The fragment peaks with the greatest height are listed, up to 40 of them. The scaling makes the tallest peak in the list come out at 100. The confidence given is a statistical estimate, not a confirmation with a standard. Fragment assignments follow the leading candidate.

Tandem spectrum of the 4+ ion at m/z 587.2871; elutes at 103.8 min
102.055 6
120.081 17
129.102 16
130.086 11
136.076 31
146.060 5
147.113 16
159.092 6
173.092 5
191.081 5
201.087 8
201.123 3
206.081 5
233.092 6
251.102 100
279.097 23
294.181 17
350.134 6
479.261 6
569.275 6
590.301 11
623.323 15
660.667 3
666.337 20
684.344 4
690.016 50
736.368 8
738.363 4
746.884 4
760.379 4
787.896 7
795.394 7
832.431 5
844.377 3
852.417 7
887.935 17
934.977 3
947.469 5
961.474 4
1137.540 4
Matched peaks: 102.055 -> immonium E; 120.081 -> immonium F; 129.102 -> y1-18; 130.086 -> y1-17; 136.076 -> immonium Y; 147.113 -> y1; 159.092 -> immonium W; 173.092 -> internal AE-28; 201.087 -> internal AE; 251.102 -> a2; 279.097 -> b2; 294.181 -> y2; 350.134 -> b3; 479.261 -> y4; 569.275 -> y10^2; 590.301 -> y16^3; 623.323 -> y17^3; 666.337 -> y18^3; 690.016 -> y19^3; 1137.540 -> y10
Call: DYAEVGRVGYVSGWGRN(deam)ANFK
Probability: 0.65
Runners-up: DYAEVGRVGYVSGWGRNAN(deam)FK (prob. 0.25)
The doubt is over which residue is modified.
Organism: Homo sapiens

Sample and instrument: Taxonomy: Homo sapiens. Recorded for this sample: method: Q Exactive, LC-MS/MS. Protease: trypsin. Peptide fragmentation: HCD.